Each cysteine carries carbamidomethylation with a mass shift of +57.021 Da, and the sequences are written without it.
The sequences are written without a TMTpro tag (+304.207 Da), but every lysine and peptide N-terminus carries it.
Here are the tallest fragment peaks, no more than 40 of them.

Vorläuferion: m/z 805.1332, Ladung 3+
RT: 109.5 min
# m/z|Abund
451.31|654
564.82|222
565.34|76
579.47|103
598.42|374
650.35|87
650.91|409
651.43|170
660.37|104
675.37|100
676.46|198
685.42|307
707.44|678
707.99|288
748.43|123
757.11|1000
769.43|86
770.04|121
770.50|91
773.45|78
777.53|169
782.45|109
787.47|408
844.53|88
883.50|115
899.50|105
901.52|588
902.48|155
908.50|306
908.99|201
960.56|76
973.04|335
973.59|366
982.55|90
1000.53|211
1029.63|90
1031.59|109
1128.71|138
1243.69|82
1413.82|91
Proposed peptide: LIELAGQVDGLVTDSFK (99%)
PTMs: only the fixed ones
Formula: C97[13C]14H183N21[15N]4O33
Calculated mass: 2412.3761 Da
Cleavages seen: 11 of 16
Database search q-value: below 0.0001
Protein match: Putative membrane protein (KY5_2011c, A0A291Q5N9)
Position in protein: 185-201
Precursor neutral mass: 2412.378 Da
What each peak is: 451.31 -> y1, 564.82 -> b8^2, 598.42 -> y2, 650.91 -> b10^2, 660.37 -> b3, 685.42 -> y3, 707.44 -> b11^2, 757.11 -> y11^2 or b12^2, 773.45 -> b4, 782.45 -> y4-H2O, 844.53 -> b5, 883.50 -> y5-H2O or b6-H2O, 899.50 -> b15-H2O^2, 901.52 -> y5 or b6, 908.50 -> b15^2, 973.04 -> b16-H2O^2, 1000.53 -> y6, 1029.63 -> b7, 1128.71 -> b8, 1243.69 -> b9, 1413.82 -> b11

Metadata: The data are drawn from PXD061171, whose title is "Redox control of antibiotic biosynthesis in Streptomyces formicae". Sample species: Streptomyces formicae. Conditions of this sample: material: whole-cell biomass; medium: SFM agar; time: 5 days growth. Digest: trypsin. Recorded with CID fragmentation (instrument: Orbitrap Eclipse). Fragment m/z values are accurate only to about 0.5.